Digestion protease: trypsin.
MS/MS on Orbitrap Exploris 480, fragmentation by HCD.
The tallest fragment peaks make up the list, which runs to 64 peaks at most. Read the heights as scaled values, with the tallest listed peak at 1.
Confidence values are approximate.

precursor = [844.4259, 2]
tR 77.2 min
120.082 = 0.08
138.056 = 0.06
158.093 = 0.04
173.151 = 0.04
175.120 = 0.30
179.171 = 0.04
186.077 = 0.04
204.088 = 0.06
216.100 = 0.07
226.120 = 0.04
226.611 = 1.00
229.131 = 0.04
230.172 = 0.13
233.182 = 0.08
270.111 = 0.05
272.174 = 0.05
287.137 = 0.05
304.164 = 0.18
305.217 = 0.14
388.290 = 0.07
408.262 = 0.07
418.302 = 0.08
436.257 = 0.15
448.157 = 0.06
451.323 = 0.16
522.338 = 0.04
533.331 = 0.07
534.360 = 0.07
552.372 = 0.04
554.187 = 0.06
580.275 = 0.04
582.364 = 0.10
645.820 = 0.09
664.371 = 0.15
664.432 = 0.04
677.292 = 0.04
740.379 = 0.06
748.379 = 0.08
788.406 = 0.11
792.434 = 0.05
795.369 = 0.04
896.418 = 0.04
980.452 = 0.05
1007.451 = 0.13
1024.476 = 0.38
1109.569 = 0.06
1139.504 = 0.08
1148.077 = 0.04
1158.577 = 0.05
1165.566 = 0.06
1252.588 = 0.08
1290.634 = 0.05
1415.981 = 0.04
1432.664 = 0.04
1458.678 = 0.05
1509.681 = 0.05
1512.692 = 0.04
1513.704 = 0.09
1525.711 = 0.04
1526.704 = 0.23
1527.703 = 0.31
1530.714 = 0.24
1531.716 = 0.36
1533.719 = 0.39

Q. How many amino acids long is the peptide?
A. It contains 11 residues.

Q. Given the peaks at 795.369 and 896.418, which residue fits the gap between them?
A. The difference is 101.049, which corresponds to threonine (T), residue mass 101.048.

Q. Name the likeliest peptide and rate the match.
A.
1. [TMTpro]-MLDQTTNFEER (0.99)

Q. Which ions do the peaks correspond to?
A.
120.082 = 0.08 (immonium F)
138.056 = 0.06 (?)
158.093 = 0.04 (y1-NH3)
173.151 = 0.04 (?)
175.120 = 0.30 (y1)
179.171 = 0.04 (?)
186.077 = 0.04 (?)
204.088 = 0.06 (?)
216.100 = 0.07 (?)
226.120 = 0.04 (?)
226.611 = 1.00 (?)
229.131 = 0.04 (?)
230.172 = 0.13 (?)
233.182 = 0.08 (?)
270.111 = 0.05 (?)
272.174 = 0.05 (?)
287.137 = 0.05 (y2-NH3)
304.164 = 0.18 (y2)
305.217 = 0.14 (cleaved tag)
388.290 = 0.07 (?)
408.262 = 0.07 (a1)
418.302 = 0.08 (?)
436.257 = 0.15 (b1)
448.157 = 0.06 (?)
451.323 = 0.16 (?)
522.338 = 0.04 (?)
533.331 = 0.07 (?)
534.360 = 0.07 (?)
552.372 = 0.04 (?)
554.187 = 0.06 (?)
580.275 = 0.04 (y4)
582.364 = 0.10 (?)
645.820 = 0.09 (?)
664.371 = 0.15 (b3)
664.432 = 0.04 (?)
677.292 = 0.04 (y5-NH3)
740.379 = 0.06 (?)
748.379 = 0.08 (?)
788.406 = 0.11 (?)
792.434 = 0.05 (b4)
795.369 = 0.04 (y6)
896.418 = 0.04 (y7)
980.452 = 0.05 (?)
1007.451 = 0.13 (y8-NH3)
1024.476 = 0.38 (y8)
1109.569 = 0.06 (?)
1139.504 = 0.08 (y9)
1148.077 = 0.04 (?)
1158.577 = 0.05 (?)
1165.566 = 0.06 (?)
1252.588 = 0.08 (y10)
1290.634 = 0.05 (?)
1415.981 = 0.04 (?)
1432.664 = 0.04 (?)
1458.678 = 0.05 (?)
1509.681 = 0.05 (?)
1512.692 = 0.04 (?)
1513.704 = 0.09 (?)
1525.711 = 0.04 (?)
1526.704 = 0.23 (?)
1527.703 = 0.31 (?)
1530.714 = 0.24 (?)
1531.716 = 0.36 (?)
1533.719 = 0.39 (?)